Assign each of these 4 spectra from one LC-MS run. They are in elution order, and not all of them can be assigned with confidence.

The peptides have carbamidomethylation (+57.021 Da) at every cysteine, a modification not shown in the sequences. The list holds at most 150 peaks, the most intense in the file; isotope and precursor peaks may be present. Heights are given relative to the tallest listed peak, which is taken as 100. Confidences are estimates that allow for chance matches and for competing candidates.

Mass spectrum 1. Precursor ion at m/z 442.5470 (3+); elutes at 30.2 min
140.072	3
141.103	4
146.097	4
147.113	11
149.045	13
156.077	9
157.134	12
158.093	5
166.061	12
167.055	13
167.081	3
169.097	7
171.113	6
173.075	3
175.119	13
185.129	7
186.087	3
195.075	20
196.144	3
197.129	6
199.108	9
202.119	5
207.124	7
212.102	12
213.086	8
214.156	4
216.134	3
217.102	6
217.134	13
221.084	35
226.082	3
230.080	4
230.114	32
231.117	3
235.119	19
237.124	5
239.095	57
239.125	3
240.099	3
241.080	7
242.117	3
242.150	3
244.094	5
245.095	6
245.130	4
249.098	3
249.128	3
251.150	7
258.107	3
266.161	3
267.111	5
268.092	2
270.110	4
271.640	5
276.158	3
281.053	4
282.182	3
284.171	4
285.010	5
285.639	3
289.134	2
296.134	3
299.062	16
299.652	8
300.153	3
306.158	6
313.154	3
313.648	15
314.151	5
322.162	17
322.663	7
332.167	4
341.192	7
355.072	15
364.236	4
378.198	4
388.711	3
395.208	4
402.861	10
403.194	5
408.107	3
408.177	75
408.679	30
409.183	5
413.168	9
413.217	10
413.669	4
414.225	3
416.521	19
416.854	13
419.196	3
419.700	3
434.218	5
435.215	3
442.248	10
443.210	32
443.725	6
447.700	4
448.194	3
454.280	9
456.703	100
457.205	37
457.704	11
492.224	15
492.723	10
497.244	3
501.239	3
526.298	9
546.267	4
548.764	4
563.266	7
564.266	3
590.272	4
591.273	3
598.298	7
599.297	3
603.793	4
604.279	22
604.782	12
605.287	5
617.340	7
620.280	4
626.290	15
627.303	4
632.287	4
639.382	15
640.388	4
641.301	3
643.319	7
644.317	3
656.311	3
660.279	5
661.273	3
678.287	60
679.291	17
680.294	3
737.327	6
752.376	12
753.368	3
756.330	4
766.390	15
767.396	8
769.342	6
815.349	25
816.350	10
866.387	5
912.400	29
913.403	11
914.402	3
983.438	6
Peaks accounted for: 141.103 internal AP-CO, 157.134 internal LA-CO, 158.093 y1-NH3, 169.097 internal AP, 175.119 y1, 185.129 internal LA, 202.119 a2, 207.124 internal PH-CO, 212.102 b2-H2O, 213.086 b2-NH3, 214.156 internal QL-CO, 230.114 b2, 231.117 b2 iso1, 235.119 internal PH, 240.099 internal EQ-H2O, 242.150 internal QL, 258.107 internal EQ, 282.182 internal LAP, 289.134 y2-NH3, 306.158 y2, 408.177 y6++, 408.679 y6++ iso1, 409.183 y6++ iso2, 434.218 y3, 447.700 y7-H2O++, 448.194 y7-NH3++, 456.703 y7++, 457.205 y7++ iso1, 457.704 y7++ iso2, 492.224 y8++, 492.723 y8++ iso1, 548.764 y9++, 563.266 y4, 564.266 y4 iso1, 603.793 y10-H2O++, 604.279 y10-NH3++, 604.782 y10-NH3++ iso1, 605.287 y10-NH3++ iso2, 660.279 y5-H2O, 678.287 y5, 679.291 y5 iso1, 680.294 y5 iso2, 815.349 y6, 816.350 y6 iso1, 912.400 y7, 913.403 y7 iso1, 914.402 y7 iso2, 983.438 y8
Possible identities:
  TQLAPHS[Formyl]EQMR (prob. 0.90)
Mods: formylation on S7; Protein's organism: Mus musculus

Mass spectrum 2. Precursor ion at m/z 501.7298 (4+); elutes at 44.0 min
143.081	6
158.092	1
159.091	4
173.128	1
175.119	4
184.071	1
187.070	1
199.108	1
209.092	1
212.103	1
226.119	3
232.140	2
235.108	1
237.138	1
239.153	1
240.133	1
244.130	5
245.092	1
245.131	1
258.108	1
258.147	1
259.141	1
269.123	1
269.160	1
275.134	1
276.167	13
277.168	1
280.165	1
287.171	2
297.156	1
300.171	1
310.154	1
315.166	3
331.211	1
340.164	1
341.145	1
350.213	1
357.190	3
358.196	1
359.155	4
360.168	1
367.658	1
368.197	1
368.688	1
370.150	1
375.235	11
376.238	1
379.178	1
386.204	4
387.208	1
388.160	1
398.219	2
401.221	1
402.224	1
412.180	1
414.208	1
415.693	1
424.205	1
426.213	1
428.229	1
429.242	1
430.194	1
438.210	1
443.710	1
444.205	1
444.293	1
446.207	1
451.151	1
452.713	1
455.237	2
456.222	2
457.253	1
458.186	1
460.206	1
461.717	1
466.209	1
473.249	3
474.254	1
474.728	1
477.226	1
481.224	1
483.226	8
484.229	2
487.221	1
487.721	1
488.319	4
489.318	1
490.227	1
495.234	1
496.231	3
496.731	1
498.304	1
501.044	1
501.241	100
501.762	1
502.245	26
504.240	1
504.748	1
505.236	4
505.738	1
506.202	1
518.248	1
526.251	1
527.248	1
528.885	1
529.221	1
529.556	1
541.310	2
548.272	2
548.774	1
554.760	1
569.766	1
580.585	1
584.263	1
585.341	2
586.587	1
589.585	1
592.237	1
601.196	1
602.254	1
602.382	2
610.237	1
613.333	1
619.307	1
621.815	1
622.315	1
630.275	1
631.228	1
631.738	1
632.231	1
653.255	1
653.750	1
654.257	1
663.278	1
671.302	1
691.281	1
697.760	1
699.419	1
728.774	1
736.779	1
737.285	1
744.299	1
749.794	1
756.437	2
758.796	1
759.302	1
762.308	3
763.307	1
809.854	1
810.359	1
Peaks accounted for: 143.081 b2, 158.092 y1-NH3, 175.119 y1, 187.070 internal AD, 212.103 internal PN, 235.108 internal FS, 244.130 internal DK, 245.131 internal DK iso1, 258.108 b3, 259.141 y2-NH3, 269.123 internal GPN, 276.167 y2, 277.168 y2 iso1, 315.166 internal ADK, 350.213 y6++, 359.155 internal DKD, 368.197 b4-H2O, 375.235 y3, 376.238 y3 iso1, 386.204 b4, 387.208 b4 iso1, 430.194 internal ADKD, 460.206 internal DKDT, 488.319 y4, 489.318 y4 iso1, 548.272 y10++, 548.774 y10++ iso1, 584.263 b6-H2O, 585.341 y5-NH3, 653.255 b12++, 699.419 y6, 744.299 b7-H2O, 749.794 b14-H2O++, 756.437 y7, 758.796 b14++, 759.302 b14++ iso1, 762.308 b7, 763.307 b7 iso1, 809.854 y14++, 810.359 y14++ iso1
Possible identities:
  AADKDTCFSTEGPNLVTR with a sodium ion in place of a proton (+21.982 Da) (unlocalised) (prob. 0.90)
Protein's organism: Mus musculus

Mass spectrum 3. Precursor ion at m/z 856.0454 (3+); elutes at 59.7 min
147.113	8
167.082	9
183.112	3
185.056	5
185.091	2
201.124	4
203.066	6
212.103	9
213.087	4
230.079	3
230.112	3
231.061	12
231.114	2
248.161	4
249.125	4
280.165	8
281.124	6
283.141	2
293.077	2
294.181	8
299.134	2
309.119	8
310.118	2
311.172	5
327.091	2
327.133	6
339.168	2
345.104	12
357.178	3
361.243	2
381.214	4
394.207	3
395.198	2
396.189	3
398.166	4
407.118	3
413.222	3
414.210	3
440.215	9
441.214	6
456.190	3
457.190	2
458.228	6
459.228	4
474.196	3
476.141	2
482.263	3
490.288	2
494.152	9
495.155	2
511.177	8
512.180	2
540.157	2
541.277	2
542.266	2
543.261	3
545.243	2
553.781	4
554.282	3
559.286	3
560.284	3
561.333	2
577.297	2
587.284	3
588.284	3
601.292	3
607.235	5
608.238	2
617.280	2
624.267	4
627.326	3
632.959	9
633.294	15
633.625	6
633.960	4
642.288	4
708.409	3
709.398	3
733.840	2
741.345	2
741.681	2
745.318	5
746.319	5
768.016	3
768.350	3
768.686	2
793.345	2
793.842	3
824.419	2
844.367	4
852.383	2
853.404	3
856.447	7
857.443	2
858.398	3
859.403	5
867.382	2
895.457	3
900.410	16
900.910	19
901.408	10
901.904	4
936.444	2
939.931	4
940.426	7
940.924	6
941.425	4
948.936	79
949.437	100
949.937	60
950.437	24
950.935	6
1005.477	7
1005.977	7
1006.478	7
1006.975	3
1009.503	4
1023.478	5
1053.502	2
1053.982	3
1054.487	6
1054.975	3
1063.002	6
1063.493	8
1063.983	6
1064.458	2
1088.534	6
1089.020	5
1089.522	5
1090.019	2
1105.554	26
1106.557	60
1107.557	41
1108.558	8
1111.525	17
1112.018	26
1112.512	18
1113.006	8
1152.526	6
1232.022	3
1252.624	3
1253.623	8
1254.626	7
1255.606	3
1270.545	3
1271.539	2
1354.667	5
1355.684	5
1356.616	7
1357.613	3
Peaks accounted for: 147.113 y1, 203.066 a2, 231.061 b2, 294.181 y2, 327.091 b3-H2O, 327.133 internal DNP, 345.104 b3, 381.214 y3, 440.215 internal NPS[Formyl]L, 482.263 y4, 540.157 b5-NH3, 627.326 internal PPFER, 642.288 y5, 741.345 y19+++, 741.681 y19+++ iso1, 844.367 y7, 900.410 y15++, 900.910 y15++ iso1, 901.408 y15++ iso2, 901.904 y15++ iso3, 939.931 y16-H2O++, 940.426 y16-NH3++, 940.924 y16-NH3++ iso1, 941.425 y16-NH3++ iso2, 948.936 y16++, 949.437 y16++ iso1, 949.937 y16++ iso2, 950.437 y16++ iso3, 1005.477 y17++, 1005.977 y17++ iso1, 1006.478 y17++ iso2, 1006.975 y17++ iso3, 1053.982 y18-H2O++, 1054.487 y18-NH3++, 1111.525 y19++, 1112.018 y19++ iso1, 1112.512 y19++ iso2, 1113.006 y19++ iso3, 1270.545 y11, 1271.539 y11 iso1
Possible identities:
  DDNPS[Formyl]LPPFERPEAEAMCTSFK (prob. 0.90)
Mods: formylation on S5; Protein's organism: Mus musculus

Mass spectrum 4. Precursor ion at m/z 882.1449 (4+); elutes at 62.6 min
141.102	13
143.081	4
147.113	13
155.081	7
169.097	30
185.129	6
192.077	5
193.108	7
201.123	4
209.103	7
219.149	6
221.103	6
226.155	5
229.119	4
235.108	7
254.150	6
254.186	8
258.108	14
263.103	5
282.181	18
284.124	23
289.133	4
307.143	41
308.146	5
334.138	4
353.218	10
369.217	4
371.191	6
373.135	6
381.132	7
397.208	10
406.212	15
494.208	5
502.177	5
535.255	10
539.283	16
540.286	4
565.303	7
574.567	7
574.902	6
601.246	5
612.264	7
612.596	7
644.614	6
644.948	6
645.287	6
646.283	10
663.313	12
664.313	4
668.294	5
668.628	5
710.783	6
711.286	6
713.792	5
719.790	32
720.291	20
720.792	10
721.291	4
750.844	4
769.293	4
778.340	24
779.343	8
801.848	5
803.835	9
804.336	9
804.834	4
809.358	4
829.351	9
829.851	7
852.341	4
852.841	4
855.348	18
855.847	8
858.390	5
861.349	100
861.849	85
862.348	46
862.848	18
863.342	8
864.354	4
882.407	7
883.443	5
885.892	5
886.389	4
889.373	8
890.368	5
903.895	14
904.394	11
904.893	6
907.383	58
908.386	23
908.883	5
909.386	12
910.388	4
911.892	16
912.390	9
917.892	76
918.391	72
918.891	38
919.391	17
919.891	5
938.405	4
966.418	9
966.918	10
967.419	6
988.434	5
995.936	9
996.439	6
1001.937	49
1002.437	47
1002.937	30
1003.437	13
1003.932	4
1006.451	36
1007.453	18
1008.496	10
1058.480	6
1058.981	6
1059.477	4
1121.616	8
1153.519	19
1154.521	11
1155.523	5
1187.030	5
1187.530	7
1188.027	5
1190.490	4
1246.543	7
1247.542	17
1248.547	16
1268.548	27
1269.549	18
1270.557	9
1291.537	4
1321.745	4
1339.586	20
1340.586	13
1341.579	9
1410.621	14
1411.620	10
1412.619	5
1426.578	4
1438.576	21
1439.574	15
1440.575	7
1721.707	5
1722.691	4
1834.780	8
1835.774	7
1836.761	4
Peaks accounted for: 141.102 internal PA-CO, 143.081 internal AA, 147.113 y1, 169.097 internal PA, 185.129 internal AI, 201.123 internal LS[Formyl]-CO, 209.103 b2, 229.119 internal LS[Formyl], 235.108 internal DF-CO, 258.108 internal QE, 263.103 internal DF, 282.181 internal LPA, 284.124 internal PAD, 289.133 y2-H2O, 307.143 y2, 308.146 y2 iso1, 334.138 internal ADF, 353.218 internal PAIA, 371.191 internal IAAD, 373.135 internal EDQ, 397.208 internal PADL, 406.212 y3, 502.177 internal EDQE, 535.255 y4, 539.283 internal PAIAAD, 540.286 internal PAIAAD iso1, 565.303 internal PADLPA, 574.567 b15+++, 574.902 b15+++ iso1, 612.264 b16+++, 612.596 b16+++ iso1, 644.614 b17+++, 644.948 b17+++ iso1, 645.287 b17+++ iso2, 646.283 y5-NH3, 663.313 y5, 664.313 y5 iso1, 668.294 b18+++, 668.628 b18+++ iso1, 710.783 b12-H2O++, 711.286 b12-H2O++ iso1, 719.790 b12++, 720.291 b12++ iso1, 720.792 b12++ iso2, 721.291 b12++ iso3, 778.340 y6, 779.343 y6 iso1, 803.835 b14++, 804.336 b14++ iso1, 804.834 b14++ iso2, 852.341 b15-H2O++, 852.841 b15-H2O++ iso1, 861.349 b15++, 861.849 b15++ iso1, 862.348 b15++ iso2, 862.848 b15++ iso3, 889.373 y7-H2O, 907.383 y7, 908.386 y7 iso1, 909.386 y7 iso2, 910.388 y7 iso3, 917.892 b16++, 918.391 b16++ iso1, 918.891 b16++ iso2, 919.391 b16++ iso3, 966.418 b17++, 966.918 b17++ iso1, 967.419 b17++ iso2, 988.434 y8-H2O, 1001.937 b18++, 1002.437 b18++ iso1, 1002.937 b18++ iso2, 1003.437 b18++ iso3, 1006.451 y8, 1007.453 y8 iso1, 1058.480 b19++, 1058.981 b19++ iso1, 1059.477 b19++ iso2, 1153.519 y9, 1154.521 y9 iso1, 1155.523 y9 iso2, 1187.030 b22++, 1187.530 b22++ iso1, 1188.027 b22++ iso2, 1268.548 y10, 1269.549 y10 iso1, 1270.557 y10 iso2, 1339.586 y11, 1340.586 y11 iso1, 1341.579 y11 iso2, 1410.621 y12, 1411.620 y12 iso1, 1412.619 y12 iso2, 1438.576 b12, 1439.574 b12 iso1, 1440.575 b12 iso2, 1834.780 b16, 1835.774 b16 iso1
Possible identities:
  AHCLS[Formyl]EVEHDTMPADLPAIAADFVEDQEVCK (prob. 0.45)
  AHCLSEVEHDT[Formyl]MPADLPAIAADFVEDQEVCK (prob. 0.35)
The site of the modification is ambiguous.
Protein's organism: Mus musculus

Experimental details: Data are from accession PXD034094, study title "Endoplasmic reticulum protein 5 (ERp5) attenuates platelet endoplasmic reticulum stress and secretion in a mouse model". The sample analysed here came from Mus musculus. Washed mouse platelets stimulated with thrombin (0.5 U/ml, 5 min); releasate and pellet lysed in SDC, reduced, alkylated, trypsin-digested, StageTip cleanup; nanoLC C18 50 cm, 70 min gradient, Orbitrap DDA top-20 HCD. Recorded for this sample: genotype: wild type; material: platelet releasate; treatment: thrombin 0.5 U/ml; time: 5 min; sex: male. The enzyme used for digestion was trypsin. How were the spectra acquired? On Q Exactive HF, using HCD.